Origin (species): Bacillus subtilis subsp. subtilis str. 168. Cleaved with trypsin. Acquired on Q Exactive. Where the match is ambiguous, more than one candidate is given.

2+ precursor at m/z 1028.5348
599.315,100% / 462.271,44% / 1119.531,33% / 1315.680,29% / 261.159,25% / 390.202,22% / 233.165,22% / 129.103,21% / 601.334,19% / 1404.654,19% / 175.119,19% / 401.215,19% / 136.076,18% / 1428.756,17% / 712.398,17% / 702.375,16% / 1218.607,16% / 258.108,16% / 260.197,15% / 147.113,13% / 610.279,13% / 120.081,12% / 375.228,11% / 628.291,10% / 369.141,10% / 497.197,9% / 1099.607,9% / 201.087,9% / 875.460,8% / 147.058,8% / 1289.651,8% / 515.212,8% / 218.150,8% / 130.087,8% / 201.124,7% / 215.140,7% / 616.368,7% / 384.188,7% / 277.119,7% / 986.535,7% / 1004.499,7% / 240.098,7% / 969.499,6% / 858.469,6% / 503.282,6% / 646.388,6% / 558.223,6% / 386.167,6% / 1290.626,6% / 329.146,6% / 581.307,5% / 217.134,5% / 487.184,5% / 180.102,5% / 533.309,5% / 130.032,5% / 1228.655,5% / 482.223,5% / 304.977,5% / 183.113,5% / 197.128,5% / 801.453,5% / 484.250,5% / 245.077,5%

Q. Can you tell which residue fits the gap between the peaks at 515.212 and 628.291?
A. The residue mass of leucine or isoleucine (L/I) is 113.084, which matches the gap of 113.079.

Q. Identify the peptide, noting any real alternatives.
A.
1) EGAEQIISEIQNQLQN(+0.98)LK - probable, 95%

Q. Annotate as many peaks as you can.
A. y1-H2O at 129.103, y1-NH3 at 130.087, y1 at 147.113, b3-H2O at 240.098, b3 at 258.108, y2 at 260.197, internal AEQ at 329.146, b4-H2O at 369.141, y3 at 375.228, internal GAEQ at 386.167, internal IQNQ at 484.250, b5-H2O at 497.197, y4 at 503.282, b5 at 515.212, b6-H2O at 610.279, y5 at 616.368, b6 at 628.291, y7 at 858.469, y8-NH3 at 969.499, y8 at 986.535, y9 at 1099.607, y10 at 1228.655, y11 at 1315.680, y12 at 1428.756

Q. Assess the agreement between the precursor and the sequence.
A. +3.2 ppm, based on a calculated m/z of 1028.5315.